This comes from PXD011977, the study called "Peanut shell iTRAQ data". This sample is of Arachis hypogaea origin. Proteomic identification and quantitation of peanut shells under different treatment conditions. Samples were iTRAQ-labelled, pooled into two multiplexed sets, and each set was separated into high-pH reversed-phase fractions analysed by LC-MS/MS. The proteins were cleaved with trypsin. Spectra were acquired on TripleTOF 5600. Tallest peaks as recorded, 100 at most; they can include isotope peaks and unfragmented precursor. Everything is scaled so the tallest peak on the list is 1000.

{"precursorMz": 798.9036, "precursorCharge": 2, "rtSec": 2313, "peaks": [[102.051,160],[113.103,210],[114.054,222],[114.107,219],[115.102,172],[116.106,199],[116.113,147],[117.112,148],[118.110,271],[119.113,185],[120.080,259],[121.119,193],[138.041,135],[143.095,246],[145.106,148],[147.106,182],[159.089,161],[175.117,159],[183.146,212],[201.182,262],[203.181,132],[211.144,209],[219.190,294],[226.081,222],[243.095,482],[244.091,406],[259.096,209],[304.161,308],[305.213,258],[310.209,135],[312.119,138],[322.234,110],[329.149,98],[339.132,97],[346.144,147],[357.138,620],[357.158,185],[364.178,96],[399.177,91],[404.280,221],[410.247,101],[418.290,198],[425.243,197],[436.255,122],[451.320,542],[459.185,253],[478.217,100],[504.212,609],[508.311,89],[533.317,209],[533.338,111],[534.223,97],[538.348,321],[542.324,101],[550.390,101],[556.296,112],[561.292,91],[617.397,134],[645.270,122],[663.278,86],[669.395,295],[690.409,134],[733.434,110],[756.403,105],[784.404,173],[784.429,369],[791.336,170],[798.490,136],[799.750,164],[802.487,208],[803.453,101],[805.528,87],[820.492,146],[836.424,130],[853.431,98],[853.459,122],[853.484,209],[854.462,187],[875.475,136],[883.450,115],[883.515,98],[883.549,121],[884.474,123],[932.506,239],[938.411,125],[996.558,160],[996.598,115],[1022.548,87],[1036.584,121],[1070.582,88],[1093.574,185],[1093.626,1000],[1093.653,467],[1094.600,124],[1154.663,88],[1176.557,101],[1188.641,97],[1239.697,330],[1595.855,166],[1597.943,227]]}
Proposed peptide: [Acetyl]-AENFPIVDMSK[iTRAQ8plex]
Conf.: confident, 99%
Close rivals: nothing close
Mods: acetylation on the N-terminus and an iTRAQ 8-plex tag on K11
Elemental formula: C64[13C]7H113N16[15N]O22S
Monoisotopic mass: 1595.8172 Da
Precursor error: -15.4 ppm
Backbone bonds with an ion: 8 of 10
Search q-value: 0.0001
From protein: aminocyclopropanecarboxylate oxidase (Ahy_B04g069523, A0A444ZCW7)
Protein positions: 2-12
Species: Arachis hypogaea
Measured neutral mass: 1595.793 Da
Annotated peaks: 451.320 = y_1, 538.348 = y_2, 669.395 = y_3, 784.429 = y_4, 996.558 = y_6, 1093.626 = y_7, 243.095 = b_2, 357.138 = b_3, 504.212 = b_4, 339.132 = b_3-H2O, 329.149 = a_3, 346.144 = internal VDM, 425.243 = internal PIVD, 305.213 = cleaved tag, 113.103 = tag reporter, 114.107 = tag reporter, 115.102 = tag reporter, 116.106 = tag reporter, 116.113 = tag reporter, 117.112 = tag reporter, 118.110 = tag reporter, 119.113 = tag reporter, 121.119 = tag reporter